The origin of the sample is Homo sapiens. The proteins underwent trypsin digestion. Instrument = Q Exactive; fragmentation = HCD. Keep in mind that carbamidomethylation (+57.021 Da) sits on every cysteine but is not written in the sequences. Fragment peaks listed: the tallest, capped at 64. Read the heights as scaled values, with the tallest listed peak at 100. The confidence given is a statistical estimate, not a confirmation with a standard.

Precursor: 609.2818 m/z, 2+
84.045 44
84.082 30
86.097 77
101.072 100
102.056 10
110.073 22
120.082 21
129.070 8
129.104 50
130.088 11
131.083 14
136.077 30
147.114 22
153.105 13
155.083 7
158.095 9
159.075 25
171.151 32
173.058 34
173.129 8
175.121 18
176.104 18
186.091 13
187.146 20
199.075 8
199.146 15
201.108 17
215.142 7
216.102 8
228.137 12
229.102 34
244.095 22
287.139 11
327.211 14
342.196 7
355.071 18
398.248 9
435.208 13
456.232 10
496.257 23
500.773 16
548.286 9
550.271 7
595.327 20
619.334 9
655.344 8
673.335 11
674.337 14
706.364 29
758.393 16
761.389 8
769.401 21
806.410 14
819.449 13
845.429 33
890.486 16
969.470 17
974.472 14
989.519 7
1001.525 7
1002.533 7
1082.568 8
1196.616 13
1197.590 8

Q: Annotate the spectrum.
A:
* 175.121 = y1
* 496.257 = y4
* 595.327 = y5
* 758.393 = y6
* 845.429 = y7
* 974.472 = y8
* 173.058 = b2
* 244.095 = b3
* 158.095 = y1-17
* 216.102 = a3
* 84.045 = E-18 immonium
* 102.056 = E immonium
* 120.082 = F immonium
* 136.077 = Y immonium

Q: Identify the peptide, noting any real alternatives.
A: DGAESYVSFSR (99%)

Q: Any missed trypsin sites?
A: Zero missed sites.

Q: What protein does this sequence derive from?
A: Receptor-type tyrosine-protein phosphatase eta (PTPRJ, Q12913), residues 949 to 959.

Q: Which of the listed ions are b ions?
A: b2 and b3.

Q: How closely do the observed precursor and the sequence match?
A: A theoretical m/z of 609.2753 puts the error at +10.7 ppm.